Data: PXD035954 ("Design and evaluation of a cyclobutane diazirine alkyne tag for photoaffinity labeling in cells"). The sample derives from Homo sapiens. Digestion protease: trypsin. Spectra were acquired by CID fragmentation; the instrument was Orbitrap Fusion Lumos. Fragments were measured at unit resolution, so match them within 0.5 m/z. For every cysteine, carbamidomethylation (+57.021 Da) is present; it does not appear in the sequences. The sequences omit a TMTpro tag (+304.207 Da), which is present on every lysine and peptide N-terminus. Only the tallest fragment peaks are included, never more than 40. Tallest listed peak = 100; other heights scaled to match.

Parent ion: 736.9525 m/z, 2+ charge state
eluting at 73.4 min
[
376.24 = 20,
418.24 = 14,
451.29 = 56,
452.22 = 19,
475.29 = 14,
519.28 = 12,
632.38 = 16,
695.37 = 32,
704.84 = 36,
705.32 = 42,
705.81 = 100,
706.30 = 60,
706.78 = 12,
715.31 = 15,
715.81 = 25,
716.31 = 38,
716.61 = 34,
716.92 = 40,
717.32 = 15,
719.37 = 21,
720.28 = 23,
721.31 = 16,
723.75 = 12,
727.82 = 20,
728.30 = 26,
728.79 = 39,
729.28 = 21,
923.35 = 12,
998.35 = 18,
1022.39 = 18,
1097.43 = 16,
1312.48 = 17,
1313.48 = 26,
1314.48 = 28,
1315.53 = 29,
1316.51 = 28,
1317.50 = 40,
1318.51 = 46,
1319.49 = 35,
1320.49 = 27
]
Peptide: AVGVEYVK
ID confidence: 0.90
Modifications: only the fixed ones
Chemical formula: C56[13C]14H115N11[15N]4O18
Monoisotopic mass: 1471.8896 Da
Mass error: +0.6 ppm
Precursor neutral mass: 1471.890 Da
Residues whose order the peaks leave open: G3-Y6
Explained peaks:
[
376.24 = 20 b1,
418.24 = 14 ?,
451.29 = 56 y1,
452.22 = 19 y1 M+1,
475.29 = 14 b2,
519.28 = 12 ?,
632.38 = 16 ?,
695.37 = 32 y3-H2O,
704.84 = 36 ?,
705.32 = 42 ?,
705.81 = 100 ?,
706.30 = 60 ?,
706.78 = 12 ?,
715.31 = 15 ?,
715.81 = 25 ?,
716.31 = 38 ?,
716.61 = 34 ?,
716.92 = 40 ?,
717.32 = 15 ?,
719.37 = 21 ?,
720.28 = 23 ?,
721.31 = 16 ?,
723.75 = 12 ?,
727.82 = 20 precursor-H2O²⁺,
728.30 = 26 ?,
728.79 = 39 precursor-NH3²⁺,
729.28 = 21 ?,
923.35 = 12 b6,
998.35 = 18 y6,
1022.39 = 18 b7,
1097.43 = 16 y7,
1312.48 = 17 ?,
1313.48 = 26 ?,
1314.48 = 28 ?,
1315.53 = 29 ?,
1316.51 = 28 ?,
1317.50 = 40 ?,
1318.51 = 46 ?,
1319.49 = 35 ?,
1320.49 = 27 ?
]